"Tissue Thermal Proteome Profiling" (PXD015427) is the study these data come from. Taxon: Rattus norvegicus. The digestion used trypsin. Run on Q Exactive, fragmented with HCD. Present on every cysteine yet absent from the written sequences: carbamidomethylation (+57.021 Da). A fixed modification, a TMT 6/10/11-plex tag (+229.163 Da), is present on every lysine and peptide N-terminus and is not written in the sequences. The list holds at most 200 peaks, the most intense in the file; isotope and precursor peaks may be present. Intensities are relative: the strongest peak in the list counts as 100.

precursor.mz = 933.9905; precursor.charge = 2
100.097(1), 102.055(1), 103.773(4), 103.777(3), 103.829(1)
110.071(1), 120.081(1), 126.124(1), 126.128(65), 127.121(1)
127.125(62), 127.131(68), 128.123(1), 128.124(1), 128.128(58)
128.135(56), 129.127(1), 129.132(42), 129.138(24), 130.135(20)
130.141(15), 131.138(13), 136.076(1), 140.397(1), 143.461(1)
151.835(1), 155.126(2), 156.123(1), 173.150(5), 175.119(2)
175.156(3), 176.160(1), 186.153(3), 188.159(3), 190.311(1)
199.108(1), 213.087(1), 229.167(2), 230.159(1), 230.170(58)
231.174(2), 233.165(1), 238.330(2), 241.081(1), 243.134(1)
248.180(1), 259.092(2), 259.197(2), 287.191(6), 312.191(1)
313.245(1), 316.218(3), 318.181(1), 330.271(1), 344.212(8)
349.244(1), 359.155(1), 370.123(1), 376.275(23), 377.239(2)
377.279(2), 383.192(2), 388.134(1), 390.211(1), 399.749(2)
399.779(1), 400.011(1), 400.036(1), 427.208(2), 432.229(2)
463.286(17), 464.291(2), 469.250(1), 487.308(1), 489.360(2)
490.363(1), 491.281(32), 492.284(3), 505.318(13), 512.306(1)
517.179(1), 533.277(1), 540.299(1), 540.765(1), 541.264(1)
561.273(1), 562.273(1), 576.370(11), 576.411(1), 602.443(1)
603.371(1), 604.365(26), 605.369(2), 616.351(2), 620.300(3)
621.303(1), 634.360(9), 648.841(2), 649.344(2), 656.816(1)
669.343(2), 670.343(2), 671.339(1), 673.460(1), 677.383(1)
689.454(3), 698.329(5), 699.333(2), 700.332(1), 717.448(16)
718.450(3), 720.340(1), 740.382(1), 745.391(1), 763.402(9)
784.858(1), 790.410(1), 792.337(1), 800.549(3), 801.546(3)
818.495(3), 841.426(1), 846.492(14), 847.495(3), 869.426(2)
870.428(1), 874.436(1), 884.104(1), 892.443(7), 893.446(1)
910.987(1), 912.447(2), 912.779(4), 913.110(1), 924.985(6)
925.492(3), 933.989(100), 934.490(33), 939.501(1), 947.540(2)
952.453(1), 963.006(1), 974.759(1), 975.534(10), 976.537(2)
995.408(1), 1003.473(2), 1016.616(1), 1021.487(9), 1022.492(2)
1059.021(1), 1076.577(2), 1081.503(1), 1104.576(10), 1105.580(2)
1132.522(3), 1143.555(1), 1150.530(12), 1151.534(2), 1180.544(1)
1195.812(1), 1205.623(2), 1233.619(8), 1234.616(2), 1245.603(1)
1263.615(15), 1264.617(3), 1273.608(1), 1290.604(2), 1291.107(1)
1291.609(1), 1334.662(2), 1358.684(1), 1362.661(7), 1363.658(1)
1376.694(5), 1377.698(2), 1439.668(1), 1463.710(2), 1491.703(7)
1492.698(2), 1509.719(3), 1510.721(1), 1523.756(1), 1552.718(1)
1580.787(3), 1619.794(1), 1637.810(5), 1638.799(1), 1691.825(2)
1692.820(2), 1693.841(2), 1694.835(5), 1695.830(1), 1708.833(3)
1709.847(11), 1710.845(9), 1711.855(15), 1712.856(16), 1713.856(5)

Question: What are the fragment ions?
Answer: 933.99 (parent++) | 127.13 (reporter ion) | 126.13 (reporter ion) | 127.13 (reporter ion) | 128.13 (reporter ion) | 230.17 (intact tag) | 128.14 (reporter ion) | 129.13 (reporter ion) | 934.49 (parent++ iso1) | 491.28 (b3) | 604.37 (b4) | 129.14 (reporter ion) | 376.28 (y1) | 130.14 (reporter ion) | 463.29 (a3) | 717.45 (b5) | 1263.62 (y8) | 130.14 (reporter ion) | 846.49 (b6) | 505.32 (y2) | 131.14 (reporter ion) | 1150.53 (y7) | 576.37 (a4) | 975.53 (b7) | 1104.58 (b8) | 763.40 (y4) | 1021.49 (y6) | 634.36 (y3) | 344.21 (b2) | 1233.62 (b9) | 1362.66 (b10) | 892.44 (y5) | 1491.70 (b11) | 924.99 (parent-H2O++) | 287.19 (b1) | 1376.69 (y9) | 718.45 (b5 iso1) | 492.28 (b3 iso1) | 689.45 (a5) | 1264.62 (y8 iso1) | 818.50 (a6) | 925.49 (parent-H2O++ iso1) | 1132.52 (y7-H2O) | 316.22 (a2) | 847.50 (b6 iso1) | 1580.79 (y11) | 259.20 (a1) | 616.35 (y3-H2O) | 605.37 (b4 iso1) | 947.54 (a7) | 1003.47 (y6-H2O) | 259.09 (internal-EE) | 1377.70 (y9 iso1) | 1076.58 (a8) | 1492.70 (b11 iso1) | 1151.53 (y7 iso1) | 1022.49 (y6 iso1) | 976.54 (b7 iso1) | 231.17 (intact tag iso1) | 1105.58 (b8 iso1) | 1205.62 (a9) | 464.29 (a3 iso1) | 1334.66 (a10) | 1463.71 (a11) | 377.28 (y1 iso1) | 1234.62 (b9 iso1) | 1363.66 (b10 iso1) | 1245.60 (y8-H2O) | 874.44 (y5-H2O) | 241.08 (internal-EE-H2O) | 127.12 (reporter ion) | 102.06 (Imm-E) | 126.12 (reporter ion) | 128.12 (reporter ion) | 129.13 (reporter ion) | 128.12 (reporter ion) | 487.31 (y2-H2O) | 370.12 (internal-EEE-H2O) | 1523.76 (y10) | 745.39 (y4-H2O) | 318.18 (internal-GFI) | 120.08 (Imm-F) | 1358.68 (y9-H2O) | 893.45 (y5 iso1) | 243.13 (internal-LE) | 388.13 (internal-EEE) | 517.18 (internal-EEEE)

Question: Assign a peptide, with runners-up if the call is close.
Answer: GGFILEEEEEEK
Confidence in the match: 99%

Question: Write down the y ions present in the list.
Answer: y1, y2, y3, y4, y5, y6, y7, y8, y9, y10 and y11.

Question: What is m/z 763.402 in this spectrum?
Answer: mz=763.402; ion=y4; description=the last 4 residues (EEEK), charge 1+

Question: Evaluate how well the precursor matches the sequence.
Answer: m/z calculated: 933.9905. Resulting error: 0.0 ppm.